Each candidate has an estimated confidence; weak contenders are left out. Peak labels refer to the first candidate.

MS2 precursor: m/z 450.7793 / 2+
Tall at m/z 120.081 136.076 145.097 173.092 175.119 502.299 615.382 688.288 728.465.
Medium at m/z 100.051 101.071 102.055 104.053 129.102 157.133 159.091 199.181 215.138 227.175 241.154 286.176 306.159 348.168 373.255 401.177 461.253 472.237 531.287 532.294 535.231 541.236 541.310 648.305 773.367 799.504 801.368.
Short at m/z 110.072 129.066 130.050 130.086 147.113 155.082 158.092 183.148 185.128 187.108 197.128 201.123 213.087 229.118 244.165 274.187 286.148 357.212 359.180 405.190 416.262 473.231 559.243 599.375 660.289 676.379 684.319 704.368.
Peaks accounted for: 175.119 (y1), 274.187 (y2), 373.255 (y3), 502.299 (y4), 615.382 (y5), 728.465 (y6), 799.504 (y7), 173.092 (b2), 286.176 (b3), 158.092 (y1-NH3), 155.082 (b2-H2O), 145.097 (a2), 157.133 (internal-AL-CO), 185.128 (internal-AL), 199.181 (internal-LL-CO), 201.123 (internal-EV-CO), 227.175 (internal-LL), 229.118 (internal-EV), 102.055 (immonium E)
Likeliest peptide: TALLEVVR (almost certain, 99%)
PTMs: none
Formula: C40H73N11O12
Precursor error: +0.0 ppm
Share of listed intensity explained: 53%
Bond coverage: 7 of 7
Precursor neutral mass: 899.544 Da
Order taken from the database: none

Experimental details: Digestion protease: trypsin. Data were collected with HCD fragmentation on Q Exactive HF.